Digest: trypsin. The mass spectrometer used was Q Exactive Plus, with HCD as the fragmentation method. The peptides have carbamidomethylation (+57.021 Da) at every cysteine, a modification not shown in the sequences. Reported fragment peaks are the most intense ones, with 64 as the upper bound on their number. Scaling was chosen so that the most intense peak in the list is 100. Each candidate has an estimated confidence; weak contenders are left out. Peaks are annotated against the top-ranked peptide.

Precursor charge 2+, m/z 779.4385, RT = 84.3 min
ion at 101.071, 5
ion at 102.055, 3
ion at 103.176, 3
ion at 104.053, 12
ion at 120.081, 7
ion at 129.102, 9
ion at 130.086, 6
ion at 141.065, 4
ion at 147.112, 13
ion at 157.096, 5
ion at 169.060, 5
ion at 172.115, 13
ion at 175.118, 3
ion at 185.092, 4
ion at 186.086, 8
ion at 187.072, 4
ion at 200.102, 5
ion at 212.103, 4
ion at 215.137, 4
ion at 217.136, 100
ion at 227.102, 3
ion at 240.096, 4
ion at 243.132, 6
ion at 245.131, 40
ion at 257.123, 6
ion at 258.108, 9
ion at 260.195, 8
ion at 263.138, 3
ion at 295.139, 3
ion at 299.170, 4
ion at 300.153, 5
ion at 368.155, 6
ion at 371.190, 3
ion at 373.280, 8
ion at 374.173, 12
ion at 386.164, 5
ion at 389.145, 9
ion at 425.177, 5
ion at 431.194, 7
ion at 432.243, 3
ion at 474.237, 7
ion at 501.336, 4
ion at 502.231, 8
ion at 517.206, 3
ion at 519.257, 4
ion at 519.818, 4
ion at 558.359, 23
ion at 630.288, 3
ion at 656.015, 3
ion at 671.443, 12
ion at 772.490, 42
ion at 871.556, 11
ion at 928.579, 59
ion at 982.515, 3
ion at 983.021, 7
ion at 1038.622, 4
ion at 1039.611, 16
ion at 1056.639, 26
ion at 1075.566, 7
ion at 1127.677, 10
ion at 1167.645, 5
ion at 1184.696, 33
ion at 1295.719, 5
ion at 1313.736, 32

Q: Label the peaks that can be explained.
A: 217.136 is a2, 928.579 is y9, 772.490 is y7, 245.131 is b2, 1184.696 is y12, 1313.736 is y13, 1056.639 is y10, 558.359 is y5, 1039.611 is y10-17, 147.112 is y1, 671.443 is y6, 374.173 is b3, 104.053 is imm. M, 871.556 is y8, 1127.677 is y11, 129.102 is y1-18, 258.108 is internal EGA, 186.086 is internal QG, 502.231 is b5, 373.280 is y3, 260.195 is y2, 474.237 is a5, 431.194 is b4, 257.123 is internal GAQ, 243.132 is internal IE, 130.086 is y1-17, 157.096 is internal GV, 101.071 is imm. Q, 1295.719 is y13-18, 169.060 is internal EG-18, 386.164 is internal EGAQ, 200.102 is internal AQ, 300.153 is internal IEG, 519.818 is y10-18^2+, 299.170 is internal LGQ, 187.072 is internal EG, 215.137 is internal TL, 1038.622 is y10-18, 240.096 is internal EGA-18, 501.336 is y4, 630.288 is b6, 371.190 is internal IEGA, 102.055 is imm. E

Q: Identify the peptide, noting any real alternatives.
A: MIEGAQGVTLGQLLK - 0.99

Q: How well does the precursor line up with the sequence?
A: Theory gives m/z 779.4371; the error is then +1.8 ppm.

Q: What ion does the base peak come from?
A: The signal at m/z 217.136 is annotated a2: the first 2 residues (MI), charge 1+, minus CO.

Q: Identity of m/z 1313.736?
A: Ion y13 is the peak at m/z 1313.736: the last 13 residues (EGAQGVTLGQLLK), charge 1+.

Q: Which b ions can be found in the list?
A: b2, b3, b4, b5 and b6.